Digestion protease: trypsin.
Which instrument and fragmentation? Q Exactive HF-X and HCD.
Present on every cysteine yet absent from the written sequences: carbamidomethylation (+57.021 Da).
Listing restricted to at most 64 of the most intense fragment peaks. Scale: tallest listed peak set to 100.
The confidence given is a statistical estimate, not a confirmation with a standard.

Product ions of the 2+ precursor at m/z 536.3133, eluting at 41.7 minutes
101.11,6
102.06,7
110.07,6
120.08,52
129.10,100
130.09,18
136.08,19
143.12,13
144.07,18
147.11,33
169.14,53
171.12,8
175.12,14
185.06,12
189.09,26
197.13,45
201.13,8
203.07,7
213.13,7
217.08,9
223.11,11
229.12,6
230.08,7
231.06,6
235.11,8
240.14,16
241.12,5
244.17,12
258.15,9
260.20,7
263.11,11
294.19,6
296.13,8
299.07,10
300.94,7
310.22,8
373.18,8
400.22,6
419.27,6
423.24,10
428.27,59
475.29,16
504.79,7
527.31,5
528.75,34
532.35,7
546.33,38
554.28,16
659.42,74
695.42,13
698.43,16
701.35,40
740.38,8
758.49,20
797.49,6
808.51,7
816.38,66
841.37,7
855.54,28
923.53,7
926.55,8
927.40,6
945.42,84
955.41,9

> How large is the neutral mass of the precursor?
The value is 1070.612 Da, the product of (m/z − 1.00728) and 2.

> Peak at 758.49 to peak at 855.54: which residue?
The interval measures 97.05 and matches proline (P), residue mass 97.05.

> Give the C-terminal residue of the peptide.
K (lysine).

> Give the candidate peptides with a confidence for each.
DTPVIAGSALK (confidence 99%)

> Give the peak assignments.
imm(K) = 101.11; y1-18 = 129.10; y1-17 = 130.09; y1 = 147.11; a2 = 189.09; b2 = 217.08; y2 = 260.20; b3-18 = 296.13; int(PVI) = 310.22; y9-18^2 = 419.27; y9^2 = 428.27; y5 = 475.29; precursor-18^2 = 527.31; y6 = 546.33; y7 = 659.42; y8 = 758.49; y9 = 855.54